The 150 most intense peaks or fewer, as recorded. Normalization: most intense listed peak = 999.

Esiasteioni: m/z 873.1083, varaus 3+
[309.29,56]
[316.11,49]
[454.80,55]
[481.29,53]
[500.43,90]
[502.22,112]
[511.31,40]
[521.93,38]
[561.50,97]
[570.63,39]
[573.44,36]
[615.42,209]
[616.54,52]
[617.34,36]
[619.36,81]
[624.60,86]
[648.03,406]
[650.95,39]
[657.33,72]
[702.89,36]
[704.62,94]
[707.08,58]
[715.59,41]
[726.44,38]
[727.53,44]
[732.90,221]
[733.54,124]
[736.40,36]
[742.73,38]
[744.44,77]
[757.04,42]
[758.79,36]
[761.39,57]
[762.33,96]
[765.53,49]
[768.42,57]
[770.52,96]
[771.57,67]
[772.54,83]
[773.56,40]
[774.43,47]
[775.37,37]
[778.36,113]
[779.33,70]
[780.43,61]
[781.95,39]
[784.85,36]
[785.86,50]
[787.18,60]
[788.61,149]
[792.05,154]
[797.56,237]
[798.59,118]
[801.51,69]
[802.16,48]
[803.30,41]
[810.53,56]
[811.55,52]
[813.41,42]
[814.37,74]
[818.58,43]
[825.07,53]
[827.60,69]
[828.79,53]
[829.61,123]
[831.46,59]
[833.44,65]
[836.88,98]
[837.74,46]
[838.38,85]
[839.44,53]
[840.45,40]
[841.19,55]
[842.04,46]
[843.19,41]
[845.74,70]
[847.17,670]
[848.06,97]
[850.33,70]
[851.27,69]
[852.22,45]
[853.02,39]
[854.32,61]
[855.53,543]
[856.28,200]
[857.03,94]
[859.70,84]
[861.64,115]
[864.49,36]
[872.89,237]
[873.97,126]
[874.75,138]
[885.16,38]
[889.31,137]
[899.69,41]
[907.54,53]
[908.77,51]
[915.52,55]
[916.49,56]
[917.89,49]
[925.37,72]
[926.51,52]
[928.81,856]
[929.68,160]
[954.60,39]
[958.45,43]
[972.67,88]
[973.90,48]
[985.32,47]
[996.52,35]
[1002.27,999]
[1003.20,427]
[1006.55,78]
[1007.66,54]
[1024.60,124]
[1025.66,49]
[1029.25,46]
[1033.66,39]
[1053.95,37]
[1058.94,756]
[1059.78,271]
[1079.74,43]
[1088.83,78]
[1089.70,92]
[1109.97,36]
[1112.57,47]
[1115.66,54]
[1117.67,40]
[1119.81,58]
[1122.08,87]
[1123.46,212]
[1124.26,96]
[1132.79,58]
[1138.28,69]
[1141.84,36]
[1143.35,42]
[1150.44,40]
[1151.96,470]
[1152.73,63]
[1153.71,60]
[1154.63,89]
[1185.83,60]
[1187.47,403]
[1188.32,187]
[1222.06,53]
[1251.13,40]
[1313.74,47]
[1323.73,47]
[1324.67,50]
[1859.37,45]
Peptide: DEAGELFYVEGIGDDVHGVTLLLR 99%
Chemical formula: C117H181N29O39 | Precursor error: -1.6 ppm | Species: Haloferax volcanii | Order taken from the database: D1-E2, L6-F7, G13-V16, H17-R24
Identified fragments:
y18 2+ or b19 2+ 1002.27
y17 2+ 928.81
y19 2+ 1058.94
y16 2+ 847.17
b16 2+ 855.53
y21 2+ 1151.96
y12 2+ 648.03
y22 2+ 1187.47
y15 2+ 797.56
y14 2+ 732.90
y20 2+ 1123.46
y5 or b6 615.42
y22 3+ 792.05
y15-H2O 2+ 788.61
b9 1024.60
b5 502.22
b7 762.33
y13 2+ 704.62
y11 2+ or y17 3+ 619.36
b9-H2O 1006.55
b7-H2O 744.44
b8 925.37
b8 isotope 926.51
b3 316.11
b9 isotope 1025.66
b12 1323.73

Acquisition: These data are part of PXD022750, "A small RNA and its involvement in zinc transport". The sample is from Haloferax volcanii. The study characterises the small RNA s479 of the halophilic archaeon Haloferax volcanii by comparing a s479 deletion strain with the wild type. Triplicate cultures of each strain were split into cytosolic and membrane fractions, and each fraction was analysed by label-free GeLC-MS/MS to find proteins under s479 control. Digestion enzyme: trypsin. The instrument was LTQ Orbitrap Velos, and the fragmentation method was CID. Fragment m/z values are accurate only to about 0.5.